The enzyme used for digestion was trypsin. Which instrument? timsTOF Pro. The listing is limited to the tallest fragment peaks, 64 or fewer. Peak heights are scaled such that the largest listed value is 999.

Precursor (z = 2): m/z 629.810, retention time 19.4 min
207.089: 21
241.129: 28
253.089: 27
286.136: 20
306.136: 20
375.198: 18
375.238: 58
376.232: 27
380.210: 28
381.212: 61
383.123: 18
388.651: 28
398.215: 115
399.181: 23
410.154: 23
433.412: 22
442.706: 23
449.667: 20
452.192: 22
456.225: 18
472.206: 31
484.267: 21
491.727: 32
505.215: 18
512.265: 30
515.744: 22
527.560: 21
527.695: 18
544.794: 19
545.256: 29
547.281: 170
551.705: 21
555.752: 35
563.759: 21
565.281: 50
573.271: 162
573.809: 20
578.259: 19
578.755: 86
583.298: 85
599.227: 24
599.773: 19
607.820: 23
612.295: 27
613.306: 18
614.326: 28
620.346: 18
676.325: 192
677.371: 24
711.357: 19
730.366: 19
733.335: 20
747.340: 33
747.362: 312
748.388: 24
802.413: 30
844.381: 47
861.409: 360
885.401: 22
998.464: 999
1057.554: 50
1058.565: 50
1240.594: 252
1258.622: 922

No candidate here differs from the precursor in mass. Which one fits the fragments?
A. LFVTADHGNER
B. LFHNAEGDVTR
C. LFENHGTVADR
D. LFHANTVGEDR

The answer is LFHNAEGDVTR, option B. Counting the matched b and y ions gives 3 for A, 11 for B, 2 for C and 6 for D.

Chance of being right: 99%
Peaks accounted for: 998.464 = y9, 1258.622 = prec, 861.409 = y8, 747.362 = y7, 676.325 = y6, 547.281 = y5, 573.271 = y10^2, 398.215 = b3, 583.298 = b5, 375.238 = y3, 565.281 = b5-H2O, 844.381 = y8-NH3, 512.265 = b4, 380.210 = b3-H2O, 442.706 = b8^2, 452.192 = HNAE internal, 484.267 = a4